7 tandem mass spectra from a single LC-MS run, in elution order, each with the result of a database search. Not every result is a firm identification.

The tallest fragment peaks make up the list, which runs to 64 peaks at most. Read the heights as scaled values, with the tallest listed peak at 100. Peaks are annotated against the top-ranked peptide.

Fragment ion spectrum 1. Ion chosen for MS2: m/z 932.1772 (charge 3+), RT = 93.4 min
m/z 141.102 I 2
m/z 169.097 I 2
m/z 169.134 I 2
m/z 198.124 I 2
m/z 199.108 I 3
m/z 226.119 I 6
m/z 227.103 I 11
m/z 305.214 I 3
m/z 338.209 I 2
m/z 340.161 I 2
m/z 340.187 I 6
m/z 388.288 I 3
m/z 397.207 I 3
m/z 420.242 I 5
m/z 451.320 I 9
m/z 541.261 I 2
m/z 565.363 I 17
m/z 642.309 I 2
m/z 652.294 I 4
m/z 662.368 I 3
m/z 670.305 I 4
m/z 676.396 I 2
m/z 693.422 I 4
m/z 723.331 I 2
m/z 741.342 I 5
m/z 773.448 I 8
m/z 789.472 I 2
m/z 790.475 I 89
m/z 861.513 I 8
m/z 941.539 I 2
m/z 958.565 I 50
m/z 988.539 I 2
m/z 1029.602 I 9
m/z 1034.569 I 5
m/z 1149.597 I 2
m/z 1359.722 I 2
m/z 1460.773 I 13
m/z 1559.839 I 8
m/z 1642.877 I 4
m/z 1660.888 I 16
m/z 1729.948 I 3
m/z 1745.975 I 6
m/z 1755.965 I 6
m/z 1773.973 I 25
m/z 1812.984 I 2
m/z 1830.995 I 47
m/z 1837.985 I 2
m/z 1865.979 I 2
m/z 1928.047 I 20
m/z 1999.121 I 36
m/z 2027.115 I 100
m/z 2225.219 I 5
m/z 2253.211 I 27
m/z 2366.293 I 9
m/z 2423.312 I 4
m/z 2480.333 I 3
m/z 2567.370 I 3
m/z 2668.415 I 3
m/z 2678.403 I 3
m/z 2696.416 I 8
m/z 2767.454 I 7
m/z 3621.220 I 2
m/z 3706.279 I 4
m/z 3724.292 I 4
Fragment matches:
* 451.320 = y1
* 1034.569 = y6
* 1149.597 = y7
* 988.539 = b7
* 790.475 = y4-H2O
* 1359.722 = y9-NH3
* 305.214 = intact tag
First choice: (+304.21)-NLDVGANIFIGNLDPEIDEK(+304.21) 0.60; other 0.40
Likely interfering peptide: (+304.21)-DLEWVERLDVTLGPVPEIGGSEAPAPQNK(+304.21), charge 4, m/z 932.01; its peaks: y2 565.363, b3 662.368, y3 693.422, y5 861.513, y6 958.565, y7 1029.602, b9 1460.773, b10 1559.839, b11 1660.888, b12 1773.973, b13 1830.995, b14 1928.047, b15 2027.115, b17 2253.211, b18 2366.293, b19 2423.312, b20 2480.333, b21 2567.370, b22 2696.416, b23 2767.454

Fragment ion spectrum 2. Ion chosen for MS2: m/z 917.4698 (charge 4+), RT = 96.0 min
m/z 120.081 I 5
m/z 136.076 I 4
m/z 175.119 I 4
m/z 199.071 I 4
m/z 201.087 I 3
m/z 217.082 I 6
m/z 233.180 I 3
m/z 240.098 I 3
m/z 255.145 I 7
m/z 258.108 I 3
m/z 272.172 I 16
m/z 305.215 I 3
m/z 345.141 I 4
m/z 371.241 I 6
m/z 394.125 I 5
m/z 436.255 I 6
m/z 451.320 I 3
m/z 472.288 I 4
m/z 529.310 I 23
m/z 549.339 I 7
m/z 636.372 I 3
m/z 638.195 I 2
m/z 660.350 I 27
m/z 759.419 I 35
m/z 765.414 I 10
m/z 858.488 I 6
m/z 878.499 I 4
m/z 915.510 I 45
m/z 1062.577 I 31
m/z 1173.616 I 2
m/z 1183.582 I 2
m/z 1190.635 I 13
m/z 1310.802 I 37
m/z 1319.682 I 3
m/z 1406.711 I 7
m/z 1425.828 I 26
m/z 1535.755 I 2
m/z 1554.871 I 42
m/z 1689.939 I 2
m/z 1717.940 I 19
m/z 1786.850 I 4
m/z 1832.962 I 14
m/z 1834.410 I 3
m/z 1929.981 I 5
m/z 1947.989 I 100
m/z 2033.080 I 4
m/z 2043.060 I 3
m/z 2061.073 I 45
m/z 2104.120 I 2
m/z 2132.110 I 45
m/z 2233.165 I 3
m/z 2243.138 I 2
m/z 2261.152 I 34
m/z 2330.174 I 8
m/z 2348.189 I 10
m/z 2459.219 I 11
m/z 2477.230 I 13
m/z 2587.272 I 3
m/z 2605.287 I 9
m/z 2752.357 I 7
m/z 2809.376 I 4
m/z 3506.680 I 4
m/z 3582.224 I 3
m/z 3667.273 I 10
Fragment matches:
* 175.119 = y1
* 272.172 = y2
* 371.241 = y3
* 472.288 = y4
* 529.310 = y5
* 660.350 = y6
* 759.419 = y7
* 858.488 = y8
* 915.510 = y9
* 1062.577 = y10
* 1190.635 = y11
* 1319.682 = y12
* 1406.711 = y13
* 1535.755 = y14
* 436.255 = b1
* 549.339 = b2
* 636.372 = b3
* 765.414 = b4
* 878.499 = b5
* 1310.802 = b6
* 1425.828 = b7
* 1554.871 = b8
* 1717.940 = b9
* 1832.962 = b10
* 1947.989 = b11
* 2061.073 = b12
* 2132.110 = b13
* 2261.152 = b14
* 2348.189 = b15
* 2477.230 = b16
* 2605.287 = b17
* 2752.357 = b18
* 2809.376 = b19
* 255.145 = y2-NH3
* 1173.616 = y11-NH3
* 1929.981 = b11-H2O
* 2043.060 = b12-H2O
* 2243.138 = b14-H2O
* 2330.174 = b15-H2O
* 2459.219 = b16-H2O
* 2587.272 = b17-H2O
* 1689.939 = a9
* 2033.080 = a12
* 2104.120 = a13
* 2233.165 = a14
* 199.071 = internal SE-H2O
* 201.087 = internal AE
* 217.082 = internal SE
* 240.098 = internal EQ-H2O
* 258.108 = internal EQ
* 345.141 = internal SEQ
* 394.125 = internal YDD
* 120.081 = immonium F
* 136.076 = immonium Y
* 305.215 = intact tag
First choice: (+304.21)-MLSELK(+304.21)DEYDDLAESEQFGVVMGTVPR 0.99
Theoretical neutral mass: 3665.8454 Da
Precursor mass error: +1.3 ppm
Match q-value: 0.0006

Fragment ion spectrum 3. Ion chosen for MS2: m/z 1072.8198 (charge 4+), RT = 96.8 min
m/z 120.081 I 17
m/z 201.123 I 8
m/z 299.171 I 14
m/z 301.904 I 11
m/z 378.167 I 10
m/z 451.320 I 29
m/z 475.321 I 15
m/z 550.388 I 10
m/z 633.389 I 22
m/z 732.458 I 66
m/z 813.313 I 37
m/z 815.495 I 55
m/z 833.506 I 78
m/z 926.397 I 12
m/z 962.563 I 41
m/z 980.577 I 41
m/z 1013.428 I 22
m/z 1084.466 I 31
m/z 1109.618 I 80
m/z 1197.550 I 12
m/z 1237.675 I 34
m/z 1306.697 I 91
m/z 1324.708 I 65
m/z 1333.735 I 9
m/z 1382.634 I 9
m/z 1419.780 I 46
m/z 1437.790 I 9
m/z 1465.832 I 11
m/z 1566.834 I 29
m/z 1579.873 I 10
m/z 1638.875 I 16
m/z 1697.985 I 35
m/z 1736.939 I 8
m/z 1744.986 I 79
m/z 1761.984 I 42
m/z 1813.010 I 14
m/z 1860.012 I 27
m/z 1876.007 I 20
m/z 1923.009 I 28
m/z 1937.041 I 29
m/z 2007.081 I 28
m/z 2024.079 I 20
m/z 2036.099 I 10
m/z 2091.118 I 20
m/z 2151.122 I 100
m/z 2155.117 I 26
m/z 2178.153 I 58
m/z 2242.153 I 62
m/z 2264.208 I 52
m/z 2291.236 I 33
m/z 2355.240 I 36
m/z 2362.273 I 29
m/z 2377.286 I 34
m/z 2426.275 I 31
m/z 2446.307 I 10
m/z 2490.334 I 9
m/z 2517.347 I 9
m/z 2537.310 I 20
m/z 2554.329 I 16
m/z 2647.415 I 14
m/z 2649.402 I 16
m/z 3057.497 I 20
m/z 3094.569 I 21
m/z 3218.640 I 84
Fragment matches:
* 451.320 = y1
* 550.388 = y2
* 1333.735 = y8
* 1744.986 = y12
* 475.321 = b2
* 633.389 = b4
* 732.458 = b5
* 833.506 = b6
* 980.577 = b7
* 1109.618 = b8
* 1237.675 = b9
* 1324.708 = b10
* 1437.790 = b11
* 1566.834 = b12
* 1736.939 = b14
* 815.495 = b6-H2O
* 962.563 = b7-H2O
* 1306.697 = b10-H2O
* 1419.780 = b11-H2O
* 2537.310 = b22-CH4SO
* 201.123 = internal TV
* 299.171 = internal AVQ
* 378.167 = internal TFE
* 120.081 = immonium F
First choice: (+304.21)-GIGTVTFEQSIEAVQAISM(+15.99)FNGQLLFDRPMHVK(+304.21) 0.80; (+304.21)-GIGTVTFEQSIEAVQAISMFNGQLLFDRPM(+15.99)HVK(+304.21) 0.05

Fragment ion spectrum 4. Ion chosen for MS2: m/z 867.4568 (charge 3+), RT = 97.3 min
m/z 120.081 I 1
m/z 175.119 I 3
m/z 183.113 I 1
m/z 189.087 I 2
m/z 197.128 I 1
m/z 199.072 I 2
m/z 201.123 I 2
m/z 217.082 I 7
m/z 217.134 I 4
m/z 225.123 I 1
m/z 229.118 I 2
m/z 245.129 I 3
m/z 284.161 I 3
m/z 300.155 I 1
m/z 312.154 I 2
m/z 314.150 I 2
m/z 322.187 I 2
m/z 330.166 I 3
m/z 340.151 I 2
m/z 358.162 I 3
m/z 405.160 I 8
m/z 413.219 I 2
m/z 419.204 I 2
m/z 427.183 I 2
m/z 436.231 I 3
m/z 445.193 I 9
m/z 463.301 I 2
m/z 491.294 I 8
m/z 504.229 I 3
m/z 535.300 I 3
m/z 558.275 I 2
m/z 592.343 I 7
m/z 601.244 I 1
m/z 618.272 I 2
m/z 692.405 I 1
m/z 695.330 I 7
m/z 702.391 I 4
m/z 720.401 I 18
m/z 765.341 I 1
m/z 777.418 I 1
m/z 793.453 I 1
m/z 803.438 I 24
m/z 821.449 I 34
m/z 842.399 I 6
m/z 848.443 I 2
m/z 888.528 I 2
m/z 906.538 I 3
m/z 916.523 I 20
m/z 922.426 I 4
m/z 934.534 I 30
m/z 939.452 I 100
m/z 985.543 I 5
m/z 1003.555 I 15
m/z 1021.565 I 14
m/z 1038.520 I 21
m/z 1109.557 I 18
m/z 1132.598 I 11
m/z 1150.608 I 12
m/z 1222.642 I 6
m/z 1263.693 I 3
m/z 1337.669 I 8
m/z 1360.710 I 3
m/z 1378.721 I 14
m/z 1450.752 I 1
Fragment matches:
* 175.119 = y1
* 322.187 = y2
* 436.231 = y3
* 535.300 = y4
* 695.330 = y5
* 842.399 = y6
* 939.452 = y7
* 1038.520 = y8
* 1109.557 = y9
* 1222.642 = y10
* 1337.669 = y11
* 1450.752 = y12
* 491.294 = b1
* 592.343 = b2
* 720.401 = b3
* 821.449 = b4
* 934.534 = b5
* 1021.565 = b6
* 1150.608 = b7
* 1263.693 = b8
* 1378.721 = b9
* 419.204 = y3-NH3
* 922.426 = y7-NH3
* 702.391 = b3-H2O
* 803.438 = b4-H2O
* 916.523 = b5-H2O
* 1003.555 = b6-H2O
* 1132.598 = b7-H2O
* 1360.710 = b9-H2O
* 463.301 = a1
* 692.405 = a3
* 793.453 = a4
* 906.538 = a5
* 183.113 = internal LS-H2O
* 189.087 = internal SE-CO
* 197.128 = internal VP
* 199.072 = internal SE-H2O
* 201.123 = internal LS
* 217.082 = internal SE
* 217.134 = internal PF-CO
* 229.118 = internal LD
* 245.129 = internal PF
* 300.155 = internal DLA
* 312.154 = internal LSE-H2O
* 330.166 = internal LSE
* 340.151 = internal ELD-H2O
* 358.162 = internal ELD
* 405.160 = internal PFC(+57.02)
* 445.193 = internal SELD
* 504.229 = internal VPFC(+57.02)
* 618.272 = internal PFC(+57.02)VN
* 765.341 = internal PFC(+57.02)VNF
* 120.081 = immonium F
First choice: (+304.21)-WTQTLSELDLAVPFC(+57.02)VNFR 0.99
Theoretical neutral mass: 2599.3429 Da
Precursor mass error: +2.2 ppm
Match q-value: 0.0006

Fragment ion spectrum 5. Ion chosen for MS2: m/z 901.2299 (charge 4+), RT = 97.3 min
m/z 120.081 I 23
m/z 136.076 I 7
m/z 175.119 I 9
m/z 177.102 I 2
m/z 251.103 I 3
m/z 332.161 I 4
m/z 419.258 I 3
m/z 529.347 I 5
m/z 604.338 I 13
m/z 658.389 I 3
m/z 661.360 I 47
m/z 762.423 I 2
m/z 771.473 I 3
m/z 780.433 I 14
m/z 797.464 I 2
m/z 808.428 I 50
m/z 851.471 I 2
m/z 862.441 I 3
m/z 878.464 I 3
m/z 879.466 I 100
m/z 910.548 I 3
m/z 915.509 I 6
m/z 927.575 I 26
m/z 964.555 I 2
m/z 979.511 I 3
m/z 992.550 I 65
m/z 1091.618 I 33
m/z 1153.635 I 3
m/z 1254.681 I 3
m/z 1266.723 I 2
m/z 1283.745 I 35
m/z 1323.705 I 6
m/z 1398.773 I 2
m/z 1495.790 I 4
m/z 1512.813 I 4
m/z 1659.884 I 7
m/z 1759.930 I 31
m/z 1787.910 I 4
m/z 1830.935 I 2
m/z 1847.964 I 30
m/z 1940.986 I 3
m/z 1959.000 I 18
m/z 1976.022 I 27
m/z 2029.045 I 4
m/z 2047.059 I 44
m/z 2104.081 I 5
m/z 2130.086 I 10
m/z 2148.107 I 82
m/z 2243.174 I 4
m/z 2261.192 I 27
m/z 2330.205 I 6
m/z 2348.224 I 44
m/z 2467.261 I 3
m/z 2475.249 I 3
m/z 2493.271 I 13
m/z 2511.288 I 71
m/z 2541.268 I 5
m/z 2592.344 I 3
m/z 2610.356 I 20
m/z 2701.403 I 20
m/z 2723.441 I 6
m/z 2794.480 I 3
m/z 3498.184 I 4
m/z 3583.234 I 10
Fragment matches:
* 175.119 = y1
* 529.347 = y4
* 658.389 = y5
* 927.575 = y7
* 1283.745 = y10
* 1398.773 = y11
* 1512.813 = y12
* 1659.884 = y13
* 1847.964 = y15
* 1976.022 = y16
* 2047.059 = y17
* 2148.107 = y18
* 2261.192 = y19
* 2348.224 = y20
* 2511.288 = y21
* 2610.356 = y22
* 2723.441 = y23
* 2794.480 = y24
* 419.258 = b1
* 604.338 = b3
* 661.360 = b4
* 808.428 = b5
* 879.466 = b6
* 992.550 = b7
* 1091.618 = b8
* 1254.681 = b9
* 797.464 = y6-NH3
* 910.548 = y7-NH3
* 1153.635 = y9-NH3
* 1266.723 = y10-NH3
* 1495.790 = y12-NH3
* 1830.935 = y15-NH3
* 1959.000 = y16-NH3
* 979.511 = y16-H2O^2
* 2029.045 = y17-H2O
* 2130.086 = y18-H2O
* 2243.174 = y19-H2O
* 2330.205 = y20-H2O
* 2493.271 = y21-H2O
* 2592.344 = y22-H2O
* 862.441 = b6-NH3
* 1323.705 = b10-H2O
* 780.433 = a5
* 851.471 = a6
* 964.555 = a7
* 251.103 = internal YS
* 120.081 = immonium F
* 136.076 = immonium Y
First choice: (+304.21)-NGQGFALVYSITAQSTFNDLQDLREQILR 0.99
Theoretical neutral mass: 3600.8861 Da
Precursor mass error: +1.2 ppm
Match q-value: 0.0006

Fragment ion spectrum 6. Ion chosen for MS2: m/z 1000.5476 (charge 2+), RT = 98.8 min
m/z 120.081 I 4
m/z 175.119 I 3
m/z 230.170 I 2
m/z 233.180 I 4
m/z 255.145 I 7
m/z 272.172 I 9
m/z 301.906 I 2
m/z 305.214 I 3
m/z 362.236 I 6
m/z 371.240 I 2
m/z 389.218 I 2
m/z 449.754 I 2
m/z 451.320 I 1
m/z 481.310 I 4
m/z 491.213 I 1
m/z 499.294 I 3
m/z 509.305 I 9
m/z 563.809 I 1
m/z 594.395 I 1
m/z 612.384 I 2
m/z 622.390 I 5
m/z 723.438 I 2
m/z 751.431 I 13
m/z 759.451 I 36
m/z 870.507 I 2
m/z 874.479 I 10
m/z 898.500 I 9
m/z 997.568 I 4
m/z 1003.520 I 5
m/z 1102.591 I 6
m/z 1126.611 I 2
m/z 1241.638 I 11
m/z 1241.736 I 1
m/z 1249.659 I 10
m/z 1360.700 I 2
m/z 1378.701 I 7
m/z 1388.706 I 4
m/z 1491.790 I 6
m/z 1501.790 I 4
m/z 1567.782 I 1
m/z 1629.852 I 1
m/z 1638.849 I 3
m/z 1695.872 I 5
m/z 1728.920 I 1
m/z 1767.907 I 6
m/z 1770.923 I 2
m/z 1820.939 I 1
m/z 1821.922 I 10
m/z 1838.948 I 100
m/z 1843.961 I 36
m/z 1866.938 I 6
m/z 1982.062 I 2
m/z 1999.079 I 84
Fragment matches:
* 175.119 = y1
* 272.172 = y2
* 371.240 = y3
* 499.294 = y4
* 612.384 = y5
* 759.451 = y6
* 874.479 = y7
* 1003.520 = y8
* 1102.591 = y9
* 1249.659 = y10
* 1378.701 = y11
* 1491.790 = y12
* 1638.849 = y13
* 362.236 = b1
* 509.305 = b2
* 622.390 = b3
* 751.431 = b4
* 898.500 = b5
* 997.568 = b6
* 1126.611 = b7
* 1241.638 = b8
* 1388.706 = b9
* 1501.790 = b10
* 1629.852 = b11
* 1728.920 = b12
* 255.145 = y2-NH3
* 1360.700 = y11-H2O
* 481.310 = a2
* 594.395 = a3
* 723.438 = a4
* 870.507 = a5
* 389.218 = internal FIQ
* 491.213 = internal FVED
* 120.081 = immonium F
* 305.214 = intact tag
First choice: (+304.21)-GFLEFVEDFIQVPR 0.99
Theoretical neutral mass: 1999.0740 Da
Precursor mass error: +3.3 ppm
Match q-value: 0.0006

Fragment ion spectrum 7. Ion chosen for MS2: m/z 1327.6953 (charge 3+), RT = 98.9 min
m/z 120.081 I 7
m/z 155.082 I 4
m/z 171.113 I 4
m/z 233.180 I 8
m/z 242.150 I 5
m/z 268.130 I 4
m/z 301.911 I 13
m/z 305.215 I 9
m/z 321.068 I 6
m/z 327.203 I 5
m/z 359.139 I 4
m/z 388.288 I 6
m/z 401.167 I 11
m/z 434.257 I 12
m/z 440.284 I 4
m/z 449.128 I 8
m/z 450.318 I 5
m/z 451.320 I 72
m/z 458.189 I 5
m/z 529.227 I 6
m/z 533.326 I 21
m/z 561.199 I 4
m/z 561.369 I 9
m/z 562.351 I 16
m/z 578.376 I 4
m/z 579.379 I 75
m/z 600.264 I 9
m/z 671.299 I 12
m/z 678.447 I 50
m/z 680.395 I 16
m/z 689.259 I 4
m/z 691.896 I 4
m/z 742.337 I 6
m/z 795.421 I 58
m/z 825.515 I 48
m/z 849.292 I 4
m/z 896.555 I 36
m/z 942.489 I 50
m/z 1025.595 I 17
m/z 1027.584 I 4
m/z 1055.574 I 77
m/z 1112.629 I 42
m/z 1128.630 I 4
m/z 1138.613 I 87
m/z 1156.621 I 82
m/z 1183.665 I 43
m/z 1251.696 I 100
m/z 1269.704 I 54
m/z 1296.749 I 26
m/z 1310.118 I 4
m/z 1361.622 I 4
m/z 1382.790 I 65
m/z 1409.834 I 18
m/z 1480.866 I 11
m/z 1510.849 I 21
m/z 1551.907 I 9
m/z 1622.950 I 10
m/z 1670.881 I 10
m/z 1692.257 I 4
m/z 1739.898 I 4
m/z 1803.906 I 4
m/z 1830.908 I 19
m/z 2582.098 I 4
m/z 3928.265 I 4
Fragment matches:
* 451.320 = y1
* 579.379 = y2
* 678.447 = y3
* 825.515 = y4
* 896.555 = y5
* 1025.595 = y6
* 1112.629 = y7
* 1183.665 = y8
* 1296.749 = y9
* 1409.834 = y10
* 1480.866 = y11
* 1551.907 = y12
* 1622.950 = y13
* 434.257 = b1
* 533.326 = b2
* 680.395 = b3
* 795.421 = b4
* 942.489 = b5
* 1055.574 = b6
* 1156.621 = b7
* 1269.704 = b8
* 1382.790 = b9
* 1510.849 = b10
* 1670.881 = b11
* 1830.908 = b12
* 561.369 = y2-H2O
* 562.351 = y2-NH3
* 1138.613 = b7-H2O
* 1251.696 = b8-H2O
* 1027.584 = a6
* 1128.630 = a7
* 242.150 = internal LQ
* 321.068 = internal C(+57.02)C(+57.02)
* 327.203 = internal AAAI
* 359.139 = internal C(+57.02)PT
* 401.167 = internal PTSD
* 449.128 = internal QC(+57.02)C(+57.02)
* 458.189 = internal PTSDG
* 529.227 = internal PTSDGA
* 120.081 = immonium F
* 305.215 = intact tag
First choice: (+304.21)-EVFDFLTILQC(+57.02)C(+57.02)PTSDGAAAAILASEAFVQK(+304.21) 0.99
Theoretical neutral mass: 3980.0561 Da
Precursor mass error: +2.0 ppm
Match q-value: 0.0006

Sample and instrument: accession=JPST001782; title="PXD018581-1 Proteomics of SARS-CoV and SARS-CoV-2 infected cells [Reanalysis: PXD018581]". Samples were multiplexed with TMT labelling, so each run holds several conditions. H1299 cells infected with SARS-CoV or SARS-CoV-2 or uninfected; TMT-labelled proteome and phosphopeptide-enriched samples analysed on a Q Exactive HF-X; reanalysed with MaxQuant. Experimental condition: organism: Homo sapiens; strain: H1299; material: cells. Proteins were subjected to digestion with trypsin. The data come from Q Exactive HF-X.